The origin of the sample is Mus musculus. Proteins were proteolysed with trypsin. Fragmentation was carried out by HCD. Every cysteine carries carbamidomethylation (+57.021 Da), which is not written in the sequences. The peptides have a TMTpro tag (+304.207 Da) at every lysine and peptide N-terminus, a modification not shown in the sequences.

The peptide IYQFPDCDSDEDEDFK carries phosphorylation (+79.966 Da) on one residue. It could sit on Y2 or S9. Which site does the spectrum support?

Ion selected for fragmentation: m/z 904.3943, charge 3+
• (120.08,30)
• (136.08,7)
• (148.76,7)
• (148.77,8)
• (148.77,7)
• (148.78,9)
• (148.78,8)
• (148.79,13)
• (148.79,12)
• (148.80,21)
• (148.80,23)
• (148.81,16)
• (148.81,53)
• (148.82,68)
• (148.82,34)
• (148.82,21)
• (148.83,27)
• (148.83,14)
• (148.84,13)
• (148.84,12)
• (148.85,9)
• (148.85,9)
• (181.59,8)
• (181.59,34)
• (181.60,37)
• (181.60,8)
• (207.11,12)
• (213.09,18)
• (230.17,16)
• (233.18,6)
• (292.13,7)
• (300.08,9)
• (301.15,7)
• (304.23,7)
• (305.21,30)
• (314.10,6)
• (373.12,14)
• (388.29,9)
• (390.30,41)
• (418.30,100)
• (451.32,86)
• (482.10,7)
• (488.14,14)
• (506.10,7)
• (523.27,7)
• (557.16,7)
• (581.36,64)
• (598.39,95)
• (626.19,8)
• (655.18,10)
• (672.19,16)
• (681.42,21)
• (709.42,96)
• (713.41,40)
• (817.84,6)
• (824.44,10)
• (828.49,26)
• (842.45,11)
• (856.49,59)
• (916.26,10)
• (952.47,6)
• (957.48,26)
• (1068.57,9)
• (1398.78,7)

Answer: S9 (IYQFPDCDS(ph)DEDEDFK). Putting the modification on S9 matches b3 at 709.42, b4 at 856.49 and b6 at 1068.57; putting it on Y2 does not.

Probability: 99%
Peaks accounted for:
| m/z | ion |
|---|---|
| 120.08 | immonium F |
| 136.08 | immonium Y |
| 213.09 | int(PD) |
| 292.13 | int(YQ) |
| 305.21 | tag ion |
| 373.12 | int(PDC) |
| 390.30 | a1 |
| 418.30 | b1 |
| 451.32 | y1 |
| 488.14 | int(PDCD) |
| 581.36 | b2 |
| 598.39 | y2 |
| 681.42 | a3 |
| 709.42 | b3 |
| 713.41 | y3 |
| 824.44 | y4-H2O |
| 828.49 | a4 |
| 842.45 | y4 |
| 856.49 | b4 |
| 957.48 | y5 |
| 1068.57 | b6 |